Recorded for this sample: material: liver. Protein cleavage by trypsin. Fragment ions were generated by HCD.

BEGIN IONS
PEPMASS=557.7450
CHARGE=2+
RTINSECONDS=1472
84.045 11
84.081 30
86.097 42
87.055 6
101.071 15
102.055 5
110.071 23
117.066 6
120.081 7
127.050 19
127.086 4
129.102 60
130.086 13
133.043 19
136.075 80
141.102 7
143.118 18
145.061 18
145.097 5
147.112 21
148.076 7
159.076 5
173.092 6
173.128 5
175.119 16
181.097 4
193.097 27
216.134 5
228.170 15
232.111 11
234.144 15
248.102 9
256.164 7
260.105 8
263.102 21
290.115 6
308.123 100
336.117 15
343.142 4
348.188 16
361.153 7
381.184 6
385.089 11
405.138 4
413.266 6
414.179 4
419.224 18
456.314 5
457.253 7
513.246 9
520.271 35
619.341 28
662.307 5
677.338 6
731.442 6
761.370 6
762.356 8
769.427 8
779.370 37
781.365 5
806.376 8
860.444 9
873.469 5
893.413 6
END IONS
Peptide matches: {"(+57.02)-DYC(+57.02)VTANSK": "70%", "something unlisted": "30%"}
Observed mass: 1113.475 Da
Peak labels: 84.081 immonium K-NH3, 87.055 immonium N, 129.102 y1-H2O, 130.086 y1-NH3, 133.043 immonium C(cam), 136.075 immonium Y, 145.061 a1, 145.097 int. TA-CO, 147.112 y1, 173.092 int. TA, 216.134 y2-H2O, 232.111 int. C(+57.02)V-CO, 234.144 y2, 260.105 int. C(+57.02)V, 308.123 a2, 336.117 b2, 343.142 int. C(+57.02)VT-H2O, 348.188 y3, 361.153 int. C(+57.02)VT, 381.184 y7-H2O²⁺, 419.224 y4, 520.271 y5, 619.341 y6, 779.370 y7